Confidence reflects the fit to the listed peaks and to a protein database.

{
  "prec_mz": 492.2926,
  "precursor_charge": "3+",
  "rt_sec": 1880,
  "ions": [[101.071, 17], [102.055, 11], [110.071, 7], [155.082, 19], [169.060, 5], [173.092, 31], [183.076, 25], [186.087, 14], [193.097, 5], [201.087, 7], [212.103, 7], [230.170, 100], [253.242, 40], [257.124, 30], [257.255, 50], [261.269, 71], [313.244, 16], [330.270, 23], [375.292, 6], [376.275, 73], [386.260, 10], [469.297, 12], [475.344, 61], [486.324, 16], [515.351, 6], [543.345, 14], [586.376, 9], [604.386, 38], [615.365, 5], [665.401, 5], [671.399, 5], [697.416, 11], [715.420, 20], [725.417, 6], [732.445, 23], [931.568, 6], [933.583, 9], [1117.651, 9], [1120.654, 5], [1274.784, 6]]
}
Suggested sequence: EAGQK(+229.16)QEVK(+229.16) - near certain, 99%
Mods: a TMT 6/10/11-plex tag on K5 and a TMT 6/10/11-plex tag on K9 | Calculated mass: 1473.8557 Da | Matched intensity: 58% | From protein: Small ribosomal subunit protein uS5 (MGAL_10B072750, A0A8B6HN22) | Species: Mytilus galloprovincialis | Stretches of unproven order: E1-A2, G3-K5
Identified fragments:
* 101.071 = immonium Q
* 102.055 = a1+
* 173.092 = a2+
* 183.076 = b2-H2O+
* 201.087 = b2+
* 230.170 = whole tag
* 257.124 = int AGQ
* 376.275 = y1+
* 475.344 = y2+
* 543.345 = int GQK(+229.16)
* 586.376 = y3-H2O+
* 604.386 = y3+
* 615.365 = int K(+229.16)QE
* 671.399 = int GQK(+229.16)Q
* 715.420 = y4-NH3+
* 725.417 = b5-H2O+
* 732.445 = y4+
* 1274.784 = y7+

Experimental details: Species of origin: Mytilus galloprovincialis. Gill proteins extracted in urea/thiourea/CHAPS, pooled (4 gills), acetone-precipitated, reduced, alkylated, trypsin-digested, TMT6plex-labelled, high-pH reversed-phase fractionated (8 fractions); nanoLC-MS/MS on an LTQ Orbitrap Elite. Sample details: run type: fraction series; material: gills; mixed conditions: control, solvent control (acetone) and TDCPP 10 µg/L at 7 and 28 days; extract: high pH reversed-phase peptide fraction; fraction: fraction 2. Protease: trypsin. Mass spectrometer: LTQ Orbitrap Elite.